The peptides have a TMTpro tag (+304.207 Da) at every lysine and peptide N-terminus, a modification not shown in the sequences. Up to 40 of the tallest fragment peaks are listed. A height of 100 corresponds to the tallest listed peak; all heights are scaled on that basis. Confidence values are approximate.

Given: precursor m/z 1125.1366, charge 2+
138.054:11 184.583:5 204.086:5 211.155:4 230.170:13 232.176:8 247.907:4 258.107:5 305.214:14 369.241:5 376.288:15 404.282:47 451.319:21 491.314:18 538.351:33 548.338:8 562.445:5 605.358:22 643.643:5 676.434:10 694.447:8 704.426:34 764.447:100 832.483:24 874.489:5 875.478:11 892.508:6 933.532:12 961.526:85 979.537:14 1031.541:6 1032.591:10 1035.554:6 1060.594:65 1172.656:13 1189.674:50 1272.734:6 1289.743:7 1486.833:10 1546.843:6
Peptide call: VSGGVQEVPLSQPESK [near certain, 99%]
Formula: C86[13C]14H167N21[15N]4O32
Calculated monoisotopic mass: 2248.2560 Da
Mass error: +1.2 ppm
Intensity explained: 83%
From protein: Collagen alpha-3(VI) chain (Col6a3, E9PWQ3)
Organism: Mus musculus
Observed mass: 2248.259 Da
Annotated peaks: 258.107: int. QE; 305.214: tag ion; 376.288: a1; 404.282: b1; 451.319: y1; 491.314: b2; 538.351: y2; 548.338: b3; 605.358: b4; 676.434: a5; 704.426: b5; 764.447: y4; 832.483: b6; 874.489: y5-H2O; 875.478: y5-NH3; 892.508: y5; 933.532: a7; 961.526: b7; 979.537: y6; 1060.594: b8; 1172.656: y8-NH3; 1189.674: y8

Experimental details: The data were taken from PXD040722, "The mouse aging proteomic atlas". The sample was obtained from Mus musculus. The digestion used trypsin. Tandem mass spectra were obtained on Orbitrap Fusion Lumos.